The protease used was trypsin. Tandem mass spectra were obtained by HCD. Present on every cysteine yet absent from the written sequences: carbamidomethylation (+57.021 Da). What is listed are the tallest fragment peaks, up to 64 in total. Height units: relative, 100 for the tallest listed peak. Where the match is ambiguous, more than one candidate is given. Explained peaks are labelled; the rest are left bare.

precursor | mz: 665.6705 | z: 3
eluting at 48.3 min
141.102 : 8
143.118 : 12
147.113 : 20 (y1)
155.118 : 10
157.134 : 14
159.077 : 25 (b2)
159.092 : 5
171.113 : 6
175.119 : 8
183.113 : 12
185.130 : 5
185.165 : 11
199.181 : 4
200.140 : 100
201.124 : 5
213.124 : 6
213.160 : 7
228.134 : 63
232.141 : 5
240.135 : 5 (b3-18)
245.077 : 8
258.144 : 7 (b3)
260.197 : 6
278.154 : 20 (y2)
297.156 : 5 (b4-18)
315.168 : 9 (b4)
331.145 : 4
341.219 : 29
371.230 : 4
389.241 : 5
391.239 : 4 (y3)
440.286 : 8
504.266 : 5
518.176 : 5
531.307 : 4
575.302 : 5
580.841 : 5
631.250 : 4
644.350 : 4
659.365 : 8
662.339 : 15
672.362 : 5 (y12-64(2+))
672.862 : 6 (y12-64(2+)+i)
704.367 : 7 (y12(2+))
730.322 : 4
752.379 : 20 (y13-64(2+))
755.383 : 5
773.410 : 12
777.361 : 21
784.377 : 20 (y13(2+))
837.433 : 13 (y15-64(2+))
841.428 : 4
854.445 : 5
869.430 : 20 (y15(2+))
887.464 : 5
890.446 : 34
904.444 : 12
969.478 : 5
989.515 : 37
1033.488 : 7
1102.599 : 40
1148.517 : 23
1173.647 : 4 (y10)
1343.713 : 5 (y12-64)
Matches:
  SAVGICSM[+15.9949]GVMRPELIMK: high, 95%
PTMs: oxidation on M8
Formula: C83H147N23O25S4
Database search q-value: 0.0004
Precursor neutral mass: 1993.990 Da
Residues the ladder does not order: S1-A2, S7-M8, G9-L15